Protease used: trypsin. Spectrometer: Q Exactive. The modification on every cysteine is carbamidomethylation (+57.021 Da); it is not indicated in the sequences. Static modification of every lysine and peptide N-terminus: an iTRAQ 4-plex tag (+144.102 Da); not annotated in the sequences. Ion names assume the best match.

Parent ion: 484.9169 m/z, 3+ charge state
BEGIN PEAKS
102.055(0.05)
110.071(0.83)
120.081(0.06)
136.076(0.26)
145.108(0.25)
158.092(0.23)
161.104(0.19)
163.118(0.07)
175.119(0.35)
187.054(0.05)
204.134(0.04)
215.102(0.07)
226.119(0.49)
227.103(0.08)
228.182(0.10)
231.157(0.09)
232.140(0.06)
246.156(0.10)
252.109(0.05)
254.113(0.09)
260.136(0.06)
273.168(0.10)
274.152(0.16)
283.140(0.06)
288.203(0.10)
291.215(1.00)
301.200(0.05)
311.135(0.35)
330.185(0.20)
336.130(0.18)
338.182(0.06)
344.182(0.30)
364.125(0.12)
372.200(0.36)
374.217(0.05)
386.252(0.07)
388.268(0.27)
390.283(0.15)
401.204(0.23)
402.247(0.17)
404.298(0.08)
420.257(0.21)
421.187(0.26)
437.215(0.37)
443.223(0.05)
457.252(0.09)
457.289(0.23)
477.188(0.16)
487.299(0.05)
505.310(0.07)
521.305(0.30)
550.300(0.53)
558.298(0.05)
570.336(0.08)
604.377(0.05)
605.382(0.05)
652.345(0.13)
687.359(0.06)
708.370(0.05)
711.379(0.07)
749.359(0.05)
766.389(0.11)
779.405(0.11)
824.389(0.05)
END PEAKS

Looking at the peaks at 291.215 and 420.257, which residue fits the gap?
The residue mass of glutamate (E) is 129.043, which matches the gap of 129.042.

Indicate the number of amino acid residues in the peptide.
It has 9 residues.

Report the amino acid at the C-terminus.
Lysine (K)

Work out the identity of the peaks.
291.215 = y1 +K | 420.257 = y2 +E | 521.305 = y3 +T | 652.345 = y4 +M | 766.389 = y5 +N | 274.152 = b1 +E | 437.215 = b2 +Y | 550.300 = b3 +L | 687.359 = b4 +H | 344.182 = b4++ | 401.204 = b5++ +N | 402.247 = y2-H2O | 749.359 = y5-NH3 | 443.223 = y6-H2O++ | 246.156 = a1 | 252.109 = internal HN | 102.055 = Imm-E | 110.071 = Imm-H | 136.076 = Imm-Y | 145.108 = intact tag

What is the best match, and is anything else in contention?
- EYLHNMTEK, probability 99%